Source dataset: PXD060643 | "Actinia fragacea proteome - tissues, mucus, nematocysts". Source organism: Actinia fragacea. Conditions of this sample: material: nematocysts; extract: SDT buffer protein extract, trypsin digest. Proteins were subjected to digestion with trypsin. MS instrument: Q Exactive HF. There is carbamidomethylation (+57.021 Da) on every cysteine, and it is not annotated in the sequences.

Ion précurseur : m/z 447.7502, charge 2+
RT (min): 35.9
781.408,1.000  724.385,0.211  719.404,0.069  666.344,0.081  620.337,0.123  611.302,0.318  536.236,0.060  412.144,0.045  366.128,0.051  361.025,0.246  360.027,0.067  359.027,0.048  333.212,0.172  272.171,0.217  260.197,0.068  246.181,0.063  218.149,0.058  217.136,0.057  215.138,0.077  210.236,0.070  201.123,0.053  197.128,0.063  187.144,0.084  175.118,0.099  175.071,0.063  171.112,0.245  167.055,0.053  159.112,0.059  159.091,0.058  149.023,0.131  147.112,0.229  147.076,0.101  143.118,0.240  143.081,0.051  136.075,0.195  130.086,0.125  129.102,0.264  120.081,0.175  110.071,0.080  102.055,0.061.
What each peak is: y1 (147.112); y2 (246.181); y3 (333.212); y5 (611.302); y6 (724.385); y7 (781.408); b2 (171.112); y1-18 (129.102); y1-17 (130.086); a2 (143.118); internal-YDS (366.128); immonium Y (136.075)
Proposed sequence: IGLYDSVK, probability 0.99
Modifications: none | Formula: C41H67N9O13 | Precursor error: +0.0 ppm | Precursor neutral mass: 893.486 Da | Order taken from the database: Y4-D5